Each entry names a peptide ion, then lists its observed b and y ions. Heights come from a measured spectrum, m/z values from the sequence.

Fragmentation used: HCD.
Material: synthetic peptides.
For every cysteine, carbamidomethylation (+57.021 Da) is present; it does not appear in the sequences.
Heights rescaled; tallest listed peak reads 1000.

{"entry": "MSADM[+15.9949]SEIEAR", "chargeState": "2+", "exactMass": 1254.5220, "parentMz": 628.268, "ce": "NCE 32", "mzs": [704.357, 246.156, 488.283, 966.420, 375.199, 219.080, 617.325, 1037.457, 851.393, 1124.489, 175.119, 405.144, 483.713, 426.200, 562.748, 290.117, 519.232, 552.179, 768.254], "intensities": [1000, 551, 465, 461, 405, 398, 372, 359, 341, 285, 196, 152, 118, 105, 84, 77, 65, 32, 9], "ion": ["y6", "y2", "y4", "y8", "y3", "b2", "y5", "y9", "y7", "y10", "y1", "b4", "y8++", "y7++", "y10++", "b3", "y9++", "b5", "b7"]}

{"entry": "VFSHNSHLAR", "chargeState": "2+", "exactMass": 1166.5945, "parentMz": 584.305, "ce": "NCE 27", "mzs": [461.236, 417.720, 921.465, 534.770, 697.374, 461.730, 922.453, 583.331, 247.144, 246.156, 585.278, 993.490], "intensities": [1000, 416, 365, 339, 324, 209, 190, 183, 138, 122, 114, 82], "ion": ["y8++", "y7++", "y8", "y9++", "y6", "b8++", "b8", "y5", "b2", "y2", "b5", "b9"]}

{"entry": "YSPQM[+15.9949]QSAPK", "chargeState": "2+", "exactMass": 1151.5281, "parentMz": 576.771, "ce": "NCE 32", "mzs": [451.724, 902.440, 244.166, 251.103, 495.240, 677.329, 805.387, 403.197, 530.293, 315.203, 989.472, 402.235, 147.113, 909.377, 339.168, 623.249, 476.214], "intensities": [1000, 227, 155, 97, 94, 89, 58, 25, 22, 22, 18, 18, 15, 4, 3, 3, 3], "ion": ["y8++", "y8", "y2", "b2", "y9++", "y6", "y7", "y7++", "y5", "y3", "y9", "y4", "y1", "b8", "y6++", "b5", "b4"]}

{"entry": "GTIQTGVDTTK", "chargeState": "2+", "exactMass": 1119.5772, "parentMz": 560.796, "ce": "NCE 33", "mzs": [721.373, 620.325, 464.235, 849.431, 349.208, 159.076, 248.160, 962.515, 563.304, 147.113, 272.160, 425.219, 481.761, 400.219, 501.267, 310.666, 361.190, 657.357, 282.155, 532.285], "intensities": [1000, 574, 339, 323, 248, 141, 126, 102, 77, 74, 56, 40, 31, 25, 18, 7, 7, 2, 2, 2], "ion": ["y7", "y6", "y4", "y8", "y3", "b2", "y2", "y9", "y5", "y1", "b3", "y8++", "y9++", "b4", "b5", "y6++", "y7++", "b7", "y5++", "y10++"]}

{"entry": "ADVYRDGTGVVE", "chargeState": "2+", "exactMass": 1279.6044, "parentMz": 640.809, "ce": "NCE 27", "mzs": [1034.490, 247.129, 935.422, 148.060, 1133.559, 517.749, 468.215, 995.479, 878.400, 832.416, 605.304, 286.140, 567.283, 187.071, 1094.548, 720.331, 777.353, 346.197, 403.219, 547.777, 1209.575, 676.315, 561.288, 449.203, 439.704], "intensities": [1000, 470, 325, 241, 191, 101, 74, 73, 48, 33, 33, 30, 24, 24, 21, 16, 15, 5, 5, 5, 4, 3, 3, 3, 2], "ion": ["b10", "y2", "b9", "y1", "b11", "b10++", "b9++", "y9", "b8", "y8", "b5", "b3", "b11++", "b2", "y10", "b6", "b7", "y3", "y4", "y10++", "y11", "y7", "y6", "b4", "b8++"]}

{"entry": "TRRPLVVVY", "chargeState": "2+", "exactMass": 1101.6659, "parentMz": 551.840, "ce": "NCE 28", "mzs": [461.303, 182.081, 411.769, 281.150, 362.235, 414.257, 845.524, 822.531, 312.701, 501.316, 689.423, 723.462], "intensities": [1000, 656, 595, 297, 149, 116, 59, 52, 50, 50, 45, 23], "ion": ["b8++", "y1", "b7++", "y2", "b6++", "b3", "y7", "b7", "b5++", "y8++", "y6", "b6"]}

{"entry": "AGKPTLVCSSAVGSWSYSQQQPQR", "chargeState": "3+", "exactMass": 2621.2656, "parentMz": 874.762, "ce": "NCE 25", "mzs": [400.230, 871.438, 1121.533, 656.347, 1034.501, 528.289, 784.406, 1451.666, 1171.614, 175.119, 667.414, 1072.546, 1112.029, 1315.667, 876.425, 517.754, 1001.508, 827.444, 1183.563, 568.345, 257.161, 1047.999, 914.476, 654.310, 1307.613, 228.134], "intensities": [1000, 478, 446, 260, 241, 237, 175, 162, 151, 145, 121, 105, 91, 84, 74, 69, 62, 59, 54, 53, 52, 50, 48, 47, 43, 23], "ion": ["y3", "y7", "y9", "y5", "y8", "y4", "y6", "y12", "b12", "y1", "b7", "b11", "b21++", "b14", "b17++", "y8++", "b10", "b8", "y21++", "b6", "b3", "b20++", "b9", "y10++", "y10", "b5++"]}

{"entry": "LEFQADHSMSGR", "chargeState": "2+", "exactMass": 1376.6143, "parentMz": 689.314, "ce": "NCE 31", "mzs": [568.251, 860.368, 674.304, 243.134, 789.331, 1135.495, 537.245, 988.427, 632.772, 494.717, 450.213, 319.172, 430.688, 390.202, 175.119, 232.140, 337.656, 841.384, 1264.537, 518.261, 928.416, 395.169, 704.325, 589.298, 1059.456, 1146.488], "intensities": [1000, 763, 708, 628, 466, 360, 330, 313, 285, 136, 117, 116, 106, 101, 72, 55, 49, 47, 41, 39, 38, 30, 29, 25, 21, 9], "ion": ["y10++", "y8", "y6", "b2", "y7", "y10", "y5", "y9", "y11++", "y9++", "y4", "y3", "y8++", "b3", "y1", "y2", "y6++", "b7", "y11", "b4", "b8", "y7++", "b6", "b5", "b9", "b10"]}